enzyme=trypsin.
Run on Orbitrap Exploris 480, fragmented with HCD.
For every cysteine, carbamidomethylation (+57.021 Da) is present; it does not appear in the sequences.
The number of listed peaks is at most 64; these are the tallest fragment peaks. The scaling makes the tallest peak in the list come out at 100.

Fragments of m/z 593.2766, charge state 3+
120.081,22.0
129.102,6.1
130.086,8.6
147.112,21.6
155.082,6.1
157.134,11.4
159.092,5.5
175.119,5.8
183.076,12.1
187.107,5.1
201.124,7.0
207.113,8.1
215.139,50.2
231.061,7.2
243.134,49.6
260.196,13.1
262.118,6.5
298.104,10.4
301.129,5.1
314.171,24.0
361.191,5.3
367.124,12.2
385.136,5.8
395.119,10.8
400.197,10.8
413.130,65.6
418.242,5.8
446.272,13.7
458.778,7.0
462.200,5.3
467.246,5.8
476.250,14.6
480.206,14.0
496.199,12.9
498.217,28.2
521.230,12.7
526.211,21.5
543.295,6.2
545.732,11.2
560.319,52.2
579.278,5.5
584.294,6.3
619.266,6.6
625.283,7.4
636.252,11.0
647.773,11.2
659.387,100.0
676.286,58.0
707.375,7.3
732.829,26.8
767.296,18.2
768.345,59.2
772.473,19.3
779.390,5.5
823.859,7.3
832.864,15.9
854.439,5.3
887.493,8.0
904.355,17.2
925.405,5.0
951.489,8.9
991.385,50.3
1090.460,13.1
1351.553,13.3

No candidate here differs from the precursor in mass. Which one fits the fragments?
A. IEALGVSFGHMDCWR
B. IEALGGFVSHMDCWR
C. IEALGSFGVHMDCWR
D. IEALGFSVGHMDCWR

Choice B, IEALGGFVSHMDCWR. How many b and y ions does each candidate match? 13 for A, 18 for B, 13 for C and 13 for D.

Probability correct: 99%
What each peak is:
* 120.08 = Imm-F
* 159.09 = Imm-W
* 175.12 = y1
* 187.11 = internal VS
* 215.14 = a2
* 243.13 = b2
* 262.12 = internal GGF
* 314.17 = b3
* 496.20 = y7^2
* 521.23 = y3
* 545.73 = y8^2
* 619.27 = y9^2
* 636.25 = y4
* 647.77 = y10^2
* 676.29 = y11^2
* 732.83 = y12^2
* 767.30 = y5
* 768.35 = y13^2
* 823.86 = y14-H2O^2
* 832.86 = y14^2
* 904.36 = y6
* 991.39 = y7
* 1090.46 = y8
* 1351.55 = y11